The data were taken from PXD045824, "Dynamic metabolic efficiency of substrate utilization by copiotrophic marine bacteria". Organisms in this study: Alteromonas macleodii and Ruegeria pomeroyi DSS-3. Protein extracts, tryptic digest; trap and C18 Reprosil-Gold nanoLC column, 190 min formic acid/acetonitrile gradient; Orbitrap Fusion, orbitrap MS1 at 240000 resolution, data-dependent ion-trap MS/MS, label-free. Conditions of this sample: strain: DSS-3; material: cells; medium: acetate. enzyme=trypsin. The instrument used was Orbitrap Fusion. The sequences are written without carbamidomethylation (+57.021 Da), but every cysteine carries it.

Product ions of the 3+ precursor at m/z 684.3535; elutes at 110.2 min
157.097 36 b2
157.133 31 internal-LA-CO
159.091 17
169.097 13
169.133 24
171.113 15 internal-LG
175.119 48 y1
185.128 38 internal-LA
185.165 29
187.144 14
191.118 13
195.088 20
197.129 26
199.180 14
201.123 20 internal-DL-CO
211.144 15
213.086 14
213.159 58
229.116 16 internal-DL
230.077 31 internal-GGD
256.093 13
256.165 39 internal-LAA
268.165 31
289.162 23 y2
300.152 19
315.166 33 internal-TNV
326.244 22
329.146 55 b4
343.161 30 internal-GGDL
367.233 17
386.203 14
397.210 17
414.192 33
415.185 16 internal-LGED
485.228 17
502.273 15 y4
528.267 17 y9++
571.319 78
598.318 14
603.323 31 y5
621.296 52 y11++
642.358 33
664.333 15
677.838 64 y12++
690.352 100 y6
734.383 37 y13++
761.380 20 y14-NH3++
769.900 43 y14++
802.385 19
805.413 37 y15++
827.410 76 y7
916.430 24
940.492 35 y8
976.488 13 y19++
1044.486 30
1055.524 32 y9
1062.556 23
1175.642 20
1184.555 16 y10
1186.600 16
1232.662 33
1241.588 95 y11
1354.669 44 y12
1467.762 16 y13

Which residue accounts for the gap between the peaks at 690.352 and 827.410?
Peak-to-peak difference 137.058; matches histidine (H), residue mass 137.059.

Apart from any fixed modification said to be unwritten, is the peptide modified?
No, none.

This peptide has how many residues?
20 residues long.

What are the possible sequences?
VGGDLAALLGEDLHSTNVNR
Match probability: 0.99
Lower-ranked matches: none found

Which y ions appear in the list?
y1, y2, y4, y5, y6, y7, y8, y9, y10, y11, y12, y13, y14, y15 and y19.